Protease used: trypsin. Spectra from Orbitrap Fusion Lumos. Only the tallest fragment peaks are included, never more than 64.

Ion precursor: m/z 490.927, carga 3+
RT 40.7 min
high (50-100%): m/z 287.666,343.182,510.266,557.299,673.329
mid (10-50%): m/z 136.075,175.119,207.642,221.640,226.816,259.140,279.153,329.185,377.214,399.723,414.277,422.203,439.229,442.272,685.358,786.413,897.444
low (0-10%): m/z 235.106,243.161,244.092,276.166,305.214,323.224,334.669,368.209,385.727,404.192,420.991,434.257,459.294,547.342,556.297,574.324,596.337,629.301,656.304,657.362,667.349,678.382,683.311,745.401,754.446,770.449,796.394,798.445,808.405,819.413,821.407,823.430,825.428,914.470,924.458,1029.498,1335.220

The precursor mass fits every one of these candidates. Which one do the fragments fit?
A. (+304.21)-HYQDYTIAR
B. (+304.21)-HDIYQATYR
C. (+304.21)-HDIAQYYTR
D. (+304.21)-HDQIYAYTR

Which one? D, (+304.21)-HDQIYAYTR. Matches (b and y ions) = 4 for A, 9 for B, 9 for C and 16 for D.

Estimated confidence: 0.99
Peak labels: 175.119 [y(1)], 276.166 [y(2)], 439.229 [y(3)], 510.266 [y(4)], 673.329 [y(5)], 786.413 [y(6)], 914.470 [y(7)], 1029.498 [y(8)], 442.272 [b(1)], 221.640 [b(1) 2+], 557.299 [b(2)], 279.153 [b(2) 2+], 685.358 [b(3)], 343.182 [b(3) 2+], 798.445 [b(4)], 399.723 [b(4) 2+], 259.140 [y(2)-NH3], 422.203 [y(3)-NH3], 656.304 [y(5)-NH3], 897.444 [y(7)-NH3], 667.349 [b(3)-H2O], 334.669 [b(3)-NH3 2+], 414.277 [a(1)], 657.362 [a(3)], 770.449 [a(4)], 235.106 [internal YA], 244.092 [internal DQ], 136.075 [Y immonium], 305.214 [tag ion]